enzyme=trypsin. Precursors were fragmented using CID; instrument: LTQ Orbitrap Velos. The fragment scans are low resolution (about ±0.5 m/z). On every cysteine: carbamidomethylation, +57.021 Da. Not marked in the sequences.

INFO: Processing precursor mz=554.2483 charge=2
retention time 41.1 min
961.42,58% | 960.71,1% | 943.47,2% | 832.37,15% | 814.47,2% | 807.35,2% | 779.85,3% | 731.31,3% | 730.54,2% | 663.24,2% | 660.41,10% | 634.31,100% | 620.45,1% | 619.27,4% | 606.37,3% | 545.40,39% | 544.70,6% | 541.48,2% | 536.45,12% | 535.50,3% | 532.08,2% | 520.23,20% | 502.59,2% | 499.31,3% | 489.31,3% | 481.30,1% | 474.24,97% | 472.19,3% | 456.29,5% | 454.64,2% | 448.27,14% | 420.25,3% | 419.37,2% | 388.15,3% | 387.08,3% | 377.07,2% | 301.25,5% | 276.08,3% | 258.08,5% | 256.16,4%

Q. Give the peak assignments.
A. 634.31 is b4+, 474.24 is y4+, 961.42 is b7+, 545.40 is prec-H2O++, 832.37 is b6+, 448.27 is b3+, 660.41 is y5+, 301.25 is b2+, 456.29 is y4-H2O+, 258.08 is y2-H2O+, 731.31 is b5+, 276.08 is y2+, 606.37 is a4+, 420.25 is a3+, 814.47 is b6-H2O+, 807.35 is y6+, 943.47 is b7-H2O+

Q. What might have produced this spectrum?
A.
  YHFWPTEQ: confident, 99%

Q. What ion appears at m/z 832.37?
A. m/z 832.37 corresponds to b6+, i.e. the first 6 residues (YHFWPT), charge 1+.

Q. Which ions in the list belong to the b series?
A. b2, b3, b4, b5, b6 and b7.

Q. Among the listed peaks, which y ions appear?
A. y2, y4, y5 and y6.